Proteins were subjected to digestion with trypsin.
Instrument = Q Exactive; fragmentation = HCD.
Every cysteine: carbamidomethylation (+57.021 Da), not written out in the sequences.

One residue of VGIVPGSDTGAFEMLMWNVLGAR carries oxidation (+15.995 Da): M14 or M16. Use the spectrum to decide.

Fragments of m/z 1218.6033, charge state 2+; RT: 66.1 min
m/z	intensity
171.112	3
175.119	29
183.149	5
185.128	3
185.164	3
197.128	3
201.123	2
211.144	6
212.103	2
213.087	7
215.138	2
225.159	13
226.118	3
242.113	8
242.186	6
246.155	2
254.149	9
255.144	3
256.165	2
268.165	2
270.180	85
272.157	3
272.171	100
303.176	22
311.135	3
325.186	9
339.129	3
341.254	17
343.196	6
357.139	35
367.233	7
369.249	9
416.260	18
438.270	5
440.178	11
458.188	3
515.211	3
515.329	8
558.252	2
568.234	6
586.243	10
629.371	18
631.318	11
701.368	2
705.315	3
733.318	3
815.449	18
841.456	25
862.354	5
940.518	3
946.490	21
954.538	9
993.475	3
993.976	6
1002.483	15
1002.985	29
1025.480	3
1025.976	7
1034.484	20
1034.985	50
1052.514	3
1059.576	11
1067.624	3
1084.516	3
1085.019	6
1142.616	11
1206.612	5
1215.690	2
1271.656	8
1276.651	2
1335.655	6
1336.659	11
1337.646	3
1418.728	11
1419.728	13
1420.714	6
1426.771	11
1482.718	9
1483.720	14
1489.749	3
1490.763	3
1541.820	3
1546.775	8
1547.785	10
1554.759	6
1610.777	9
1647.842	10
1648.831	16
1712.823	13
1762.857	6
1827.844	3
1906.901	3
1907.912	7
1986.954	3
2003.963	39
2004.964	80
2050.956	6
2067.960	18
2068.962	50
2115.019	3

Checked against y8 at 946.490 and y9 at 1059.576: M14 fits, no fit for M16. The location is M14: VGIVPGSDTGAFEM(+15.99)LMWNVLGAR.

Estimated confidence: 99%
Ion assignments:
m/z 175.12: y1
m/z 246.16: y2
m/z 303.18: y3
m/z 416.26: y4
m/z 515.33: y5
m/z 629.37: y6
m/z 815.45: y7
m/z 946.49: y8
m/z 1059.58: y9
m/z 1206.61: y10
m/z 1335.66: y11
m/z 1482.72: y12
m/z 1610.78: y14
m/z 2067.96: y19
m/z 1034.48: y19^2
m/z 270.18: b3
m/z 369.25: b4
m/z 1142.62: y10-64
m/z 1271.66: y11-64
m/z 1418.73: y12-64
m/z 1489.75: y13-64
m/z 1546.78: y14-64
m/z 1762.86: y16-64
m/z 1906.90: y18-64
m/z 2003.96: y19-64
m/z 1002.48: y19-64^2
m/z 1025.48: y19-18^2
m/z 1025.98: y19-17^2
m/z 242.19: a3
m/z 341.25: a4
m/z 242.11: internal PGS
m/z 254.15: internal VPG
m/z 357.14: internal PGSD
m/z 367.23: internal GIVP
m/z 458.19: internal PGSDT
m/z 515.21: internal PGSDTG
m/z 1002.99: y19-64^2+i
m/z 1419.73: y12-64+i
m/z 1483.72: y12+i
m/z 1490.76: y13-64+i
m/z 1547.79: y14-64+i
m/z 2004.96: y19-64+i